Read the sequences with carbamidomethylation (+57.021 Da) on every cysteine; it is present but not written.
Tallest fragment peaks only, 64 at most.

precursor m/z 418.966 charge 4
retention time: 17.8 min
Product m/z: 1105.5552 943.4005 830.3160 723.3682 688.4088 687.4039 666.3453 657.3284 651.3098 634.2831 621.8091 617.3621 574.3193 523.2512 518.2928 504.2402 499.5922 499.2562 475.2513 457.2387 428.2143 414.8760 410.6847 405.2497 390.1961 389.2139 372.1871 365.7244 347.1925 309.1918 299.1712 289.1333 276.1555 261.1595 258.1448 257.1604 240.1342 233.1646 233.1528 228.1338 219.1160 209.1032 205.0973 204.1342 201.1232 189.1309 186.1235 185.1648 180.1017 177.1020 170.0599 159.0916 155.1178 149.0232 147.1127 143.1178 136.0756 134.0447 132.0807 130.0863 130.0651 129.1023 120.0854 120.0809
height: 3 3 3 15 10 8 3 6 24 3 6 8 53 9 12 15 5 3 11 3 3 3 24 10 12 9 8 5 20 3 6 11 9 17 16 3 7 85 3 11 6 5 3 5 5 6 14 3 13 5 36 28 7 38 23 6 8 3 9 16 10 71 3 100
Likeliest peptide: IM(ox)VAHDMELVKNEK, 90%
Mods: oxidation on M2 | Formula: C71H121N19O23S2 | Calculated monoisotopic mass: 1671.8324 Da | Intensity explained: 23% | Cleavages seen: 9 of 13 | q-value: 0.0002 | From protein: GDP-mannose 4,6-dehydratase (gmd, C7G787) | Residues: 331-344 | Observed mass: 1671.835 Da | Stretches of unproven order: I1-V3, D6-E8
Peak annotations: 129.1023 y1-H2O, 130.0863 y1-NH3, 147.1127 y1, 258.1448 y2-H2O, 276.1555 y2, 365.7244 y6++, 372.1871 y3-H2O, 390.1961 y3, 414.8760 y10+++, 518.2928 y4, 617.3621 y5, 621.8091 y10++, 657.3284 y11++, 943.4005 b8, 1105.5552 y9

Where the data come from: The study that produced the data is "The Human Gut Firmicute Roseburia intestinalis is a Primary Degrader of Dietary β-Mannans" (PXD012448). The sample was sourced from Roseburia intestinalis L1-82. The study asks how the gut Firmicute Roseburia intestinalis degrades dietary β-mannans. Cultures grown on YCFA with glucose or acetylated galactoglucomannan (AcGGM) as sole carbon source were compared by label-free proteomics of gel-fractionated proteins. Sample conditions: strain: L1-82; genome: PRJNA30005; medium: YCFA with 0.5% glucose; time: mid-exponential phase. The digest was prepared with trypsin. Fragmentation was carried out by HCD, with Q Exactive as the instrument.